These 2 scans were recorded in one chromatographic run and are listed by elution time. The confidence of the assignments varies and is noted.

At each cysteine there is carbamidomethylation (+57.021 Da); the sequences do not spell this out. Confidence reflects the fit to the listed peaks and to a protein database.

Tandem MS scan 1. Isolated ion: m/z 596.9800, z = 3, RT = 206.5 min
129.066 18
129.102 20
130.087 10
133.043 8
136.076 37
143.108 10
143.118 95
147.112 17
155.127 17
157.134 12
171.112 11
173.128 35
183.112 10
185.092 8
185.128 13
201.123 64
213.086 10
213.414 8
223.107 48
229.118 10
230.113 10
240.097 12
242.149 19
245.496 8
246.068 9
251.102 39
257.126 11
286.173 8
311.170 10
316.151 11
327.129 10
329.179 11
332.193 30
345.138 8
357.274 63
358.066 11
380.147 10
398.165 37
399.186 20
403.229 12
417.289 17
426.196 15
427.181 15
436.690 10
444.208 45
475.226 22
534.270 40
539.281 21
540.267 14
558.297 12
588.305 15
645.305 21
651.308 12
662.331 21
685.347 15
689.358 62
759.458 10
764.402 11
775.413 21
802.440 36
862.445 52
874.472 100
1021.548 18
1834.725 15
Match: QTDVLQQLSIQMANAK at M+1 (prob. 75%); else QTDVLQQ[+0.9840]LSIQMANAK (prob. 15%)
Protein's organism: Homo sapiens
Assigned peaks, taking the likeliest candidate: 129.102 -> y1-H2O, 130.087 -> y1-NH3, 147.112 -> y1, 201.123 -> y2-NH3, 213.086 -> b2-NH3, 230.113 -> b2, 257.126 -> ANA internal, 311.170 -> QLS-H2O internal, 316.151 -> TDV internal, 327.129 -> b3-H2O, 329.179 -> QLS internal, 332.193 -> y3, 345.138 -> b3, 403.229 -> y4, 426.196 -> b4-H2O, 427.181 -> b4-NH3, 444.208 -> b4, 534.270 -> y5, 539.281 -> b5-H2O, 540.267 -> b5-NH3, 645.305 -> y6-NH3, 662.331 -> y6, 685.347 -> b6, 775.413 -> y7, 862.445 -> y8

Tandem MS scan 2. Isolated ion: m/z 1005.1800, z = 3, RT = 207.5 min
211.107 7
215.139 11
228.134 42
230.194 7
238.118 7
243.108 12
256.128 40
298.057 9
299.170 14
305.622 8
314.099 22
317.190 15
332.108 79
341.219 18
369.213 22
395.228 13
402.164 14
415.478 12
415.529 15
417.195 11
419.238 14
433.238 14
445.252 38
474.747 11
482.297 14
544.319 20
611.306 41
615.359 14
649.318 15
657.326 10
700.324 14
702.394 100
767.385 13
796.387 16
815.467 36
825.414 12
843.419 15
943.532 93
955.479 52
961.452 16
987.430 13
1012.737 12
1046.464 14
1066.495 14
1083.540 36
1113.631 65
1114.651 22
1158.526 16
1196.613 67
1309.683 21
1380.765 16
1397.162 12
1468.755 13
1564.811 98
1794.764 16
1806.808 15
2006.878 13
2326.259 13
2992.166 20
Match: VQNTSLEAIVQNASSDNQGIQLSAVQAAR at M+1 (prob. 30%); else VQNTSLEAIVQN[+0.9840]ASSDNQGIQLSAVQAAR (prob. 20%); else VQNTSLEAIVQNASSDN[+0.9840]QGIQLSAVQAAR (prob. 15%); else VQNTSLEAIVQ[+0.9840]NASSDNQGIQLSAVQAAR (prob. 10%); else another sequence or form (prob. 25%)
Assigned peaks, taking the likeliest candidate: 211.107 -> b2-NH3, 228.134 -> b2, 299.170 -> QGI internal, 317.190 -> y3, 341.219 -> IVQ internal, 445.252 -> y4, 544.319 -> y5, 615.359 -> y6, 702.394 -> y7, 815.467 -> y8, 825.414 -> b8-H2O, 843.419 -> b8, 943.532 -> y9, 1113.631 -> y11

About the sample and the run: The sample was obtained from Homo sapiens. The digest was prepared with trypsin. The peptide ions were fragmented by HCD.